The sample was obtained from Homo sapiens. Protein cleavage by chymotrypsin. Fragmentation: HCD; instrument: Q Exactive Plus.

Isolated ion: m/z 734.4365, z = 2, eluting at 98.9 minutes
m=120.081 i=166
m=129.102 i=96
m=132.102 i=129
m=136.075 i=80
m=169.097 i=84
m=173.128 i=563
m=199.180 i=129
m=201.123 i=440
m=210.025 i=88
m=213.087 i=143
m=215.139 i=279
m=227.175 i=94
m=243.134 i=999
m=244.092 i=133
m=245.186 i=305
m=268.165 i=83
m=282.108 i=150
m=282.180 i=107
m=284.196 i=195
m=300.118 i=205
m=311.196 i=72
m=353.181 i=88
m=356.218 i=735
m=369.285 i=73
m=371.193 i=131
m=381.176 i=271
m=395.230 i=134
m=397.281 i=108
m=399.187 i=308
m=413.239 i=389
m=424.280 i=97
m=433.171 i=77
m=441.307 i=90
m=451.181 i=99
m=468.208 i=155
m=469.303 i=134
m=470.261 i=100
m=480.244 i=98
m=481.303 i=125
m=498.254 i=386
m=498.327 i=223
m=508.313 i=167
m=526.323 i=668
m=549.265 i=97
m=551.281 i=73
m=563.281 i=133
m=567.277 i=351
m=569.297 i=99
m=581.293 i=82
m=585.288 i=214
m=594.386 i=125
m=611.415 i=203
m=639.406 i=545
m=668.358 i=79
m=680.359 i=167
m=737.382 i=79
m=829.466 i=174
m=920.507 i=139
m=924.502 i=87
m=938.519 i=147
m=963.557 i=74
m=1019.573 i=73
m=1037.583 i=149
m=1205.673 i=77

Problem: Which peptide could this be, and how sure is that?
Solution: LELIGLPDSVVSIL (near certain)

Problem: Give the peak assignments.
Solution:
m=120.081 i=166 none
m=129.102 i=96 none
m=132.102 i=129 y1
m=136.075 i=80 none
m=169.097 i=84 none
m=173.128 i=563 none
m=199.180 i=129 none
m=201.123 i=440 none
m=210.025 i=88 none
m=213.087 i=143 none
m=215.139 i=279 a2
m=227.175 i=94 y2-H2O
m=243.134 i=999 b2
m=244.092 i=133 none
m=245.186 i=305 y2
m=268.165 i=83 int. GLP
m=282.108 i=150 int. PDS-H2O
m=282.180 i=107 none
m=284.196 i=195 int. LIG
m=300.118 i=205 int. PDS
m=311.196 i=72 none
m=353.181 i=88 none
m=356.218 i=735 b3
m=369.285 i=73 none
m=371.193 i=131 none
m=381.176 i=271 none
m=395.230 i=134 none
m=397.281 i=108 int. LIGL
m=399.187 i=308 int. PDSV
m=413.239 i=389 int. ELIG
m=424.280 i=97 none
m=433.171 i=77 none
m=441.307 i=90 a4
m=451.181 i=99 none
m=468.208 i=155 none
m=469.303 i=134 b4
m=470.261 i=100 none
m=480.244 i=98 none
m=481.303 i=125 none
m=498.254 i=386 int. PDSVV
m=498.327 i=223 a5
m=508.313 i=167 b5-H2O
m=526.323 i=668 b5
m=549.265 i=97 none
m=551.281 i=73 none
m=563.281 i=133 none
m=567.277 i=351 none
m=569.297 i=99 none
m=581.293 i=82 none
m=585.288 i=214 int. PDSVVS
m=594.386 i=125 none
m=611.415 i=203 a6
m=639.406 i=545 b6
m=668.358 i=79 none
m=680.359 i=167 none
m=737.382 i=79 none
m=829.466 i=174 y8
m=920.507 i=139 b9-H2O
m=924.502 i=87 none
m=938.519 i=147 b9
m=963.557 i=74 none
m=1019.573 i=73 b10-H2O
m=1037.583 i=149 b10
m=1205.673 i=77 b12-H2O

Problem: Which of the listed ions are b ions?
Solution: b2, b3, b4, b5, b6, b9 and b10.

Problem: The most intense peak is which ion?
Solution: The ion b2 accounts for m/z 243.134: the first 2 residues (LE), charge 1+.